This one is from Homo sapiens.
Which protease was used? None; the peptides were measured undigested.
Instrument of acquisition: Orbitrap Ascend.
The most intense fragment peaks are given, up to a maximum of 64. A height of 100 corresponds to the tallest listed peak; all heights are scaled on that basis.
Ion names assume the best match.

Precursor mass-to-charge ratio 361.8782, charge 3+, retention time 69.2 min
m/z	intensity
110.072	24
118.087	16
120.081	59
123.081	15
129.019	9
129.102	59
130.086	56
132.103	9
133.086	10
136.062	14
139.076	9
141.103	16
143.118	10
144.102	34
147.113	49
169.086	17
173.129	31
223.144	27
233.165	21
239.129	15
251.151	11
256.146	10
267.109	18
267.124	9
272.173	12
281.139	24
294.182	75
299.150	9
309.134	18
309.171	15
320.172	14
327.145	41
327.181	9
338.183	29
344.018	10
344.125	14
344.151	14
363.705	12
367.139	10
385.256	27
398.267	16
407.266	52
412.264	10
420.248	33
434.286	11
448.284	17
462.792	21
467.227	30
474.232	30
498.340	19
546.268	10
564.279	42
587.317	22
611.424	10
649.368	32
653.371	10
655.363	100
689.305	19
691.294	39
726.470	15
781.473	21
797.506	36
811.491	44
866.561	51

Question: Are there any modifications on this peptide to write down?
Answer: No, none.

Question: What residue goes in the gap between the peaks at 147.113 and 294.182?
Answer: It works out to 147.069, which fits phenylalanine (F) (residue mass 147.068).

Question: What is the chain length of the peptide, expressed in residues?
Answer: The peptide has 9 residues.

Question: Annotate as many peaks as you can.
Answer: 110.072 = imm(H) | 120.081 = imm(F) | 129.102 = y1-H2O | 130.086 = y1-NH3 | 147.113 = y1 | 173.129 = a2 | 294.182 = y2 | 320.172 = b3-H2O | 338.183 = b3 | 407.266 = y3 | 467.227 = b4 | 546.268 = b5-H2O | 564.279 = b5

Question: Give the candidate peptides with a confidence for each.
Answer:
- SIHEPLLFK: 0.99

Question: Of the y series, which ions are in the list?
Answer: y1, y2 and y3.

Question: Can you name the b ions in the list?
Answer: b3, b4 and b5.

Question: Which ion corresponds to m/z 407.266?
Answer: You are looking at y3 at m/z 407.266, which corresponds to the last 3 residues (LFK), charge 1+.